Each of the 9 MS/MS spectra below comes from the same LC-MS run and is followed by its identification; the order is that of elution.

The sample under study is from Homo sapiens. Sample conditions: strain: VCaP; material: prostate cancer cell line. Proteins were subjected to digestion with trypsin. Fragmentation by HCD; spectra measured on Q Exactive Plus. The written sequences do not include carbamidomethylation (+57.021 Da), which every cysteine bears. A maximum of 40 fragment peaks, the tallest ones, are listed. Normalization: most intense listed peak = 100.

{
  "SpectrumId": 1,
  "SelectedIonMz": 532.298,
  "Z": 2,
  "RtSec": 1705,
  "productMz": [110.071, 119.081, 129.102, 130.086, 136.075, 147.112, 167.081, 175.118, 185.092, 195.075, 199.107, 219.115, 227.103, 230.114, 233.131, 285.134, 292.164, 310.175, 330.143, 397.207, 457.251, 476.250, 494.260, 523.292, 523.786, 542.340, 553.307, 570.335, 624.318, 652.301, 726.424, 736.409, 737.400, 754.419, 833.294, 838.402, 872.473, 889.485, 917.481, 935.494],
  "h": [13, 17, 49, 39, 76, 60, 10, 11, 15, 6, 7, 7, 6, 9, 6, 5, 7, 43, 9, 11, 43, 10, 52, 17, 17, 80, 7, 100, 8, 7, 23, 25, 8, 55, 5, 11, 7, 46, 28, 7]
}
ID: RATQIPSYK (confidence 0.99)
PTMs: none
Formula: C47H78N14O14
Calculated monoisotopic mass: 1062.5822 Da
Observed mass: 1062.581 Da
Matched peaks: {"y1+": 147.112, "y2+": 310.175, "y3+": 397.207, "y4+": 494.260, "b4+": 457.251, "b5+": 570.335, "b7+": 754.419, "b8+": 917.481, "y1-H2O+": 129.102, "y1-NH3+": 130.086, "y2-H2O+": 292.164, "y4-H2O+": 476.250, "b5-NH3+": 553.307, "b7-H2O+": 736.409, "a5+": 542.340, "a7+": 726.424, "a8+": 889.485, "p-H2O++": 523.292, "p-NH3++": 523.786, "PS-H2O internal": 167.081, "PS internal": 185.092, "TQ internal": 230.114, "immonium Y": 136.075}

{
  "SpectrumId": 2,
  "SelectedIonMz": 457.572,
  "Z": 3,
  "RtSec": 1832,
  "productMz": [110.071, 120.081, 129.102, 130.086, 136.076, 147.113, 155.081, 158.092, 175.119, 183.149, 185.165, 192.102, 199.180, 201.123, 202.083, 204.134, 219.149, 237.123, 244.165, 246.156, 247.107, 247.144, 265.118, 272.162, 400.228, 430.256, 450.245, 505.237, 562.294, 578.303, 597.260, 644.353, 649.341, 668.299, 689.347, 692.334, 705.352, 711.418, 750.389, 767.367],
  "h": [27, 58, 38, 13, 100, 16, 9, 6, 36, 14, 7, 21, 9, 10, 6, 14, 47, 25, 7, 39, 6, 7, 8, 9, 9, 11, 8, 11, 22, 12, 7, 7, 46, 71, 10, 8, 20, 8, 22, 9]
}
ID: SVHDASLVSTAQR (confidence 0.90)
PTMs: none
Formula: C56H95N19O21
Calculated monoisotopic mass: 1369.6950 Da
Observed mass: 1369.694 Da
Matched peaks: {"y1+": 175.119, "y5+": 562.294, "b6+": 597.260, "y1-NH3+": 158.092, "b7-H2O+": 692.334, "immonium H": 110.071}

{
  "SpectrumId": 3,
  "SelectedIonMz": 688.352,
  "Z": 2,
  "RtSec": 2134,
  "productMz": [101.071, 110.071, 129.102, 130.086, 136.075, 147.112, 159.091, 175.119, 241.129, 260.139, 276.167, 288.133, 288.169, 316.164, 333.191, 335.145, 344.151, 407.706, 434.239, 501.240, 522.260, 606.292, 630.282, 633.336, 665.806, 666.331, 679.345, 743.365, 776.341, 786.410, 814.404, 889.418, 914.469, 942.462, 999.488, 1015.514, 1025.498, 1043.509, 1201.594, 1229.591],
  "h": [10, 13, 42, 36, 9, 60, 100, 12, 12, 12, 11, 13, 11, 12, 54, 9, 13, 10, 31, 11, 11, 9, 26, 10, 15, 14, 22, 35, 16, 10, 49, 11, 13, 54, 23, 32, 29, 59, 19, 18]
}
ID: TRNEELAQTWK (confidence 0.99)
PTMs: none
Formula: C59H94N18O20
Calculated monoisotopic mass: 1374.6892 Da
Observed mass: 1374.689 Da
Matched peaks: {"y1+": 147.112, "y2+": 333.191, "y3+": 434.239, "y5+": 633.336, "b4+": 501.240, "b5+": 630.282, "b6+": 743.365, "b7+": 814.404, "b7++": 407.706, "b8+": 942.462, "b9+": 1043.509, "b9++": 522.260, "b10+": 1229.591, "y1-H2O+": 129.102, "y1-NH3+": 130.086, "y2-NH3+": 316.164, "b2-NH3+": 241.129, "b9-H2O+": 1025.498, "b10-H2O++": 606.292, "a7+": 786.410, "a8+": 914.469, "a9+": 1015.514, "a10+": 1201.594, "p-H2O++": 679.345, "TW-CO internal": 260.139, "TW internal": 288.133, "immonium Q": 101.071, "immonium W": 159.091}

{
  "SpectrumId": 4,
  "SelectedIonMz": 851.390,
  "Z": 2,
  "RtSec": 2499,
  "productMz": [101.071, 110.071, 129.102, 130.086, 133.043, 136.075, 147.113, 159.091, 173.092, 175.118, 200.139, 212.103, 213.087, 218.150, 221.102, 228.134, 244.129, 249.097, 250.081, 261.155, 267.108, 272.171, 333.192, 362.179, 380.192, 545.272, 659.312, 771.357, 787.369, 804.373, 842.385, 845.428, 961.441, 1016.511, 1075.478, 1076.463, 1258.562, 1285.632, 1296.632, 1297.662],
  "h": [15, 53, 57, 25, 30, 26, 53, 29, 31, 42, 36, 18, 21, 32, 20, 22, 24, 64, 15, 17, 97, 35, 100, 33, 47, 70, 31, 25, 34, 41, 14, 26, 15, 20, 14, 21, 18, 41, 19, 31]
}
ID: EHIM[+15.9949]QM[+15.9949]LQNPDWK (confidence 0.99)
PTMs: oxidation on M4 and oxidation on M6
Formula: C73H112N20O23S2
Calculated monoisotopic mass: 1700.7651 Da
Observed mass: 1700.765 Da
Matched peaks: {"y1+": 147.113, "y2+": 333.192, "y4+": 545.272, "y5+": 659.312, "y6+": 787.369, "b2+": 267.108, "b3+": 380.192, "y1-H2O+": 129.102, "y1-NH3+": 130.086, "b2-H2O+": 249.097, "b3-H2O+": 362.179, "p-H2O++": 842.385, "NP internal": 212.103, "PD internal": 213.087, "immonium Q": 101.071, "immonium H": 110.071, "immonium W": 159.091}

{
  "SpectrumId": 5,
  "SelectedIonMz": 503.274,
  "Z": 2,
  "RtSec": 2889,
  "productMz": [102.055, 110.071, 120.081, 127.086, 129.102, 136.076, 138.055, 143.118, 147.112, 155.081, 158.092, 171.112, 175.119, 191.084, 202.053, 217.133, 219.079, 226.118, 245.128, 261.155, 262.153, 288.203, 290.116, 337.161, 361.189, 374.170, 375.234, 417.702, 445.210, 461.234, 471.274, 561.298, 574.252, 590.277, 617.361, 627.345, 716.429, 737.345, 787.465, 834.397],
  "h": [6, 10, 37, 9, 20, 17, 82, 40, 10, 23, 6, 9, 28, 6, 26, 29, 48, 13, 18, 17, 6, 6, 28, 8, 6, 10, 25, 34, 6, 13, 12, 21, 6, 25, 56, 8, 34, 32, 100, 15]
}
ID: AM[+15.9949]AVLESLR (confidence 0.99)
PTMs: oxidation on M2
Formula: C42H76N12O14S
Calculated monoisotopic mass: 1004.5325 Da
Observed mass: 1004.533 Da
Matched peaks: {"y1+": 175.119, "y2+": 288.203, "y3+": 375.234, "y5+": 617.361, "y6+": 716.429, "y7+": 787.465, "b2+": 219.079, "b3+": 290.116, "y1-NH3+": 158.092, "b2-CH4SO+": 155.081, "b3-CH4SO+": 226.118, "a2+": 191.084, "p-CH4SO++": 471.274, "immonium E": 102.055}
Another precursor seems to contribute: GLPFEAENK/2 at m/z 502.76, with y1+ 147.112, b2+ 171.112, y2+ 261.155, y4+ 461.234, y5+ 590.277, y6+ 737.345, y7+ 834.397

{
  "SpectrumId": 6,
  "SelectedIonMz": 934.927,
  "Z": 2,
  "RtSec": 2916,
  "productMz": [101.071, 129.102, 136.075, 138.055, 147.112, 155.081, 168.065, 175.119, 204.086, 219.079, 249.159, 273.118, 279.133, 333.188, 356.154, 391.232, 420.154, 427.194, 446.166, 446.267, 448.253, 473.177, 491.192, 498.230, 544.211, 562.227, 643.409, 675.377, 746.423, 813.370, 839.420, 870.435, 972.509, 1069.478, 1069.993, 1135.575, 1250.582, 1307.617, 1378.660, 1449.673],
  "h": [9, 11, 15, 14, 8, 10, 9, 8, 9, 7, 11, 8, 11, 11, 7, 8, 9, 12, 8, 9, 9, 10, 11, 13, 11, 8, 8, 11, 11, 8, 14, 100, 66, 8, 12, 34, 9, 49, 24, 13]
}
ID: SGGAM[+15.9949]AAGDYPEASAALTGR (confidence 0.99)
PTMs: oxidation on M5
Formula: C76H121N23O30S
Calculated monoisotopic mass: 1867.8370 Da
Observed mass: 1867.839 Da
Matched peaks: {"y1+": 175.119, "y3+": 333.188, "y4+": 446.267, "y7+": 675.377, "y8+": 746.423, "y10+": 972.509, "y11+": 1135.575, "y13+": 1307.617, "y14+": 1378.660, "b4+": 273.118, "b5+": 420.154, "b6+": 491.192, "b7+": 562.227, "b5-CH4SO+": 356.154, "b6-CH4SO+": 427.194, "b6-H2O+": 473.177, "b7-CH4SO+": 498.230, "b7-H2O+": 544.211, "AM[+15.9949] internal": 219.079, "immonium Y": 136.075}

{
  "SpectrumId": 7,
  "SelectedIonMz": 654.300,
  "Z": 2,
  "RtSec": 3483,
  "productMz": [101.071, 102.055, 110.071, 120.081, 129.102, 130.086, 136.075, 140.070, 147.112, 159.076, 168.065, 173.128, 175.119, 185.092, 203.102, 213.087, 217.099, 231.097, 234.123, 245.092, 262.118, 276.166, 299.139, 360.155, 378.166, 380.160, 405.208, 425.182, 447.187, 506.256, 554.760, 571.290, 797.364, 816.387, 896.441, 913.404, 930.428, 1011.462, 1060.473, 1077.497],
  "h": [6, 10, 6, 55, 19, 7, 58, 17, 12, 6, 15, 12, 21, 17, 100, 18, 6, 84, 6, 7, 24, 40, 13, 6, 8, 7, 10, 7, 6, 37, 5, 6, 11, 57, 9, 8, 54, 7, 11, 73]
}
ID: TEFNYFTETR (confidence 0.99)
PTMs: none
Formula: C59H82N14O20
Calculated monoisotopic mass: 1306.5830 Da
Observed mass: 1306.585 Da
Matched peaks: {"y1+": 175.119, "y2+": 276.166, "y3+": 405.208, "y4+": 506.256, "y6+": 816.387, "y7+": 930.428, "y8+": 1077.497, "b2+": 231.097, "b3+": 378.166, "y7-NH3+": 913.404, "y8-NH3+": 1060.473, "b2-H2O+": 213.087, "b3-H2O+": 360.155, "a2+": 203.102, "FN-CO internal": 234.123, "FN internal": 262.118, "FNY internal": 425.182, "immonium E": 102.055, "immonium F": 120.081, "immonium Y": 136.075}

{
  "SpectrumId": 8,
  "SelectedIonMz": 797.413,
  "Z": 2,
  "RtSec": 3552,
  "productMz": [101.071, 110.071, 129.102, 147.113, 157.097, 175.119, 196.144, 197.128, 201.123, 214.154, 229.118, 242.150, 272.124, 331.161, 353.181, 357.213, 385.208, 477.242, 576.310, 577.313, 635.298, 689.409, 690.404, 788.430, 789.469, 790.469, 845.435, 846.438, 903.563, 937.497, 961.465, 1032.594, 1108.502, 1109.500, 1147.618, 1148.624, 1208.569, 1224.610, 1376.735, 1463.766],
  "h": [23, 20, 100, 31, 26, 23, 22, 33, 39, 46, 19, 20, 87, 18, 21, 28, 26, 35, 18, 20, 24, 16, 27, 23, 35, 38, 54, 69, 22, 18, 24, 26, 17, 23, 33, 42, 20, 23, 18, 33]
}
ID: QIQGTETEFNSLVK (confidence 0.90)
PTMs: none
Formula: C69H112N18O25
Calculated monoisotopic mass: 1592.8046 Da
Observed mass: 1592.811 Da
Matched peaks: {"y1+": 147.113, "y8+": 937.497, "y11+": 1224.610, "b2+": 242.150, "y1-H2O+": 129.102, "y6-H2O+": 689.409, "b3-NH3+": 353.181, "a1+": 101.071, "a2+": 214.154}

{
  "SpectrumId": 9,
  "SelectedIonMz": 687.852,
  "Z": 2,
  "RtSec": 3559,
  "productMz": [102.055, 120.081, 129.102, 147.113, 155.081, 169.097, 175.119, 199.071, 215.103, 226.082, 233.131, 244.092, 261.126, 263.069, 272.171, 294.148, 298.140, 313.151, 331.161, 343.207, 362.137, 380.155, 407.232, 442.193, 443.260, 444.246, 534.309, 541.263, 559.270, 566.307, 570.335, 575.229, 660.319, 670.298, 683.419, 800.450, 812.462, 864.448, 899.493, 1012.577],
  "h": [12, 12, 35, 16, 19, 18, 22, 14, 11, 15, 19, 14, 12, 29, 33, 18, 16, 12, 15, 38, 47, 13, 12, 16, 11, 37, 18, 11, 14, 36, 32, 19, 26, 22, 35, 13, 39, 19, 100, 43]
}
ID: ENPGLTQDIIM[+15.9949]K (confidence 0.90)
PTMs: oxidation on M11
Formula: C58H99N15O21S
Calculated monoisotopic mass: 1373.6861 Da
Observed mass: 1373.689 Da
Matched peaks: {"y1+": 147.113, "y2+": 294.148, "y3+": 407.232, "y7+": 864.448, "y10++": 566.307, "b2+": 244.092, "y1-H2O+": 129.102, "y7-CH4SO+": 800.450, "y10-CH4SO++": 534.309, "b2-H2O+": 226.082, "b4-H2O+": 380.155, "a1+": 102.055, "a3+": 313.151}